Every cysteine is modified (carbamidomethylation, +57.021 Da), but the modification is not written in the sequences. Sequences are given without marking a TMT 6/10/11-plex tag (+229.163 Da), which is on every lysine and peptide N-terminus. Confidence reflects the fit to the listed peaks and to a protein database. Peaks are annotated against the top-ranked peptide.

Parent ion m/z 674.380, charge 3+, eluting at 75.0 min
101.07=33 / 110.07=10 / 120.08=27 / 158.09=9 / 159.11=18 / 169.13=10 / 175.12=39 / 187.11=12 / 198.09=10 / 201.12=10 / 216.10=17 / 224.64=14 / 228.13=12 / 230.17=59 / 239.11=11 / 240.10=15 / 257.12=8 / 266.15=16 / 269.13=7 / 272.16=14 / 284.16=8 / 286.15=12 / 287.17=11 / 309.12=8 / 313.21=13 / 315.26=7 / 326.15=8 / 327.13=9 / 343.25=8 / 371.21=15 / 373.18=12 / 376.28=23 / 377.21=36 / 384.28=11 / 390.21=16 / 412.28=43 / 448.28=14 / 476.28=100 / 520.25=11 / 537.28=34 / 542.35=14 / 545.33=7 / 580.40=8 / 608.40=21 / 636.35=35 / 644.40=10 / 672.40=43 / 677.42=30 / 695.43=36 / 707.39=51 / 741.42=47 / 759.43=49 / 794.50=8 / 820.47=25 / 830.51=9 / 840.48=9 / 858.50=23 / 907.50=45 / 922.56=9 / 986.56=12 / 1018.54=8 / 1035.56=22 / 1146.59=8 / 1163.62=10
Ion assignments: 476.28 = b_2; 230.17 = intact tag; 707.39 = y_6; 759.43 = b_5; 741.42 = b_5-H2O; 907.50 = y_8; 412.28 = b_2-CH4SO; 672.40 = b_4; 175.12 = y_1; 377.21 = b_1; 695.43 = b_5-CH4SO; 636.35 = y_5; 537.28 = y_4; 101.07 = imm Q; 120.08 = imm F; 820.47 = y_7; 858.50 = b_6; 1035.56 = y_9; 608.40 = b_4-CH4SO; 159.11 = int. VS-CO; 216.10 = int. QS; 390.21 = y_3; 266.15 = int. PVS-H2O; 448.28 = a_2; 272.16 = int. SLA; 228.13 = int. VQ; 986.56 = b_7; 373.18 = y_3-NH3; 286.15 = y_2-NH3; 187.11 = int. VS; 520.25 = y_4-NH3; 1163.62 = y_10; 201.12 = int. SL; 644.40 = a_4; 198.09 = int. QS-H2O; 158.09 = y_1-NH3; 830.51 = a_6; 922.56 = b_7-CH4SO; 840.48 = b_6-H2O; 284.16 = int. PVS; 1146.59 = y_10-NH3; 1018.54 = y_9-NH3; 794.50 = b_6-CH4SO; 257.12 = int. QQ; 545.33 = a_3
Candidates, best first:
* M[Oxidation]VPVSVQQSLAVFSQR - 0.90
Modifications: oxidation on M1
Elemental formula: C86[13C]4H150N23[15N]O26S
Calculated monoisotopic mass: 2020.0978 Da
Intensity explained: 82%
Backbone bonds with an ion: 13 of 15
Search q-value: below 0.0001
Protein: Programmed cell death 6-interacting protein (Pdcd6ip, Q9WU78)
Position in protein: 358-373
Protein's organism: Mus musculus
Precursor neutral mass: 2020.118 Da

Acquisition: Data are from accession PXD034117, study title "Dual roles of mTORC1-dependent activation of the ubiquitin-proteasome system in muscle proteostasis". Source species: Mus musculus. Conditions of this sample: material: skeletal muscle. The proteins had been digested by trypsin. The instrument in this experiment was Q Exactive HF.